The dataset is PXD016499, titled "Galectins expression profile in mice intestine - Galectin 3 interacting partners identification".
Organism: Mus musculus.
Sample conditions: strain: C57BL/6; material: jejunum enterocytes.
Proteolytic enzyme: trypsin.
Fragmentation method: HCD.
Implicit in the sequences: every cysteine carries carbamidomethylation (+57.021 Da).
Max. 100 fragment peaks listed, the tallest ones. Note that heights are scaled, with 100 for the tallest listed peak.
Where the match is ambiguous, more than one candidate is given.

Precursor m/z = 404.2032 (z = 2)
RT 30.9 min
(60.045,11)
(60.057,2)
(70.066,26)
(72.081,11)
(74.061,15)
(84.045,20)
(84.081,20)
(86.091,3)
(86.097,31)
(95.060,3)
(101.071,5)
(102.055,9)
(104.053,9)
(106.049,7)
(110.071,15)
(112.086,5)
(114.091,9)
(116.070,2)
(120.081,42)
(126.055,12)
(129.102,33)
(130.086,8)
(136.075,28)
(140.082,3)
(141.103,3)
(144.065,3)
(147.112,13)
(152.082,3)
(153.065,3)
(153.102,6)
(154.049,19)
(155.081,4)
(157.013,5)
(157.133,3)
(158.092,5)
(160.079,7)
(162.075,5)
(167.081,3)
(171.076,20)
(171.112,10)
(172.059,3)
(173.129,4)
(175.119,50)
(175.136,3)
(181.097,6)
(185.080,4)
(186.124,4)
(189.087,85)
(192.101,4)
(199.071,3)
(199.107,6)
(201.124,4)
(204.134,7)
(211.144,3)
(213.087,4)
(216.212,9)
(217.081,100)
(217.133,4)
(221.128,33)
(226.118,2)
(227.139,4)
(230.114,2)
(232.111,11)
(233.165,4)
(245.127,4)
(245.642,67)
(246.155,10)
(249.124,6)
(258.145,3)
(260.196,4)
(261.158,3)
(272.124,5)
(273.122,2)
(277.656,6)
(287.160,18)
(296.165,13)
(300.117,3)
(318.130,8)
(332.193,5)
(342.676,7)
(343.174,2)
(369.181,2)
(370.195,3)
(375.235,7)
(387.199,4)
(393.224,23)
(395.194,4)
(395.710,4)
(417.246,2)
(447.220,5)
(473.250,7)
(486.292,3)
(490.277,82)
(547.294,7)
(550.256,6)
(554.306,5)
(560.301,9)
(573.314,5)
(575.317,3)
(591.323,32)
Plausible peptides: {"SETPFAR": "fairly confident"}
Mods: none | Chemical formula: C35H54N10O12 | Calculated monoisotopic mass: 806.3923 Da | Share of listed intensity explained: 57% | Source protein: Mucin-2 (Muc2, Q80Z19) | Protein positions: 592-598 | Taxon: Mus musculus
Peak labels: {"a1": 60.045, "immonium P": 70.066, "immonium T": 74.061, "immonium E-H2O": 84.045, "immonium E": 102.055, "immonium R-NH3": 112.086, "immonium F": 120.081, "y1-NH3": 158.092, "internal TP-CO": 171.112, "y1": 175.119, "internal TP-H2O": 181.097, "a2": 189.087, "b2-H2O": 199.071, "internal TP": 199.107, "b2": 217.081, "internal PF-CO": 217.133, "internal PF": 245.127, "y4^2": 245.642, "y2": 246.155, "y5-H2O^2": 287.160, "y5^2": 296.165, "b3-H2O": 300.117, "b3": 318.130, "y3": 393.224, "p-H2O^2": 395.194, "y4-NH3": 473.250, "y4": 490.277, "y5-H2O": 573.314, "y5": 591.323}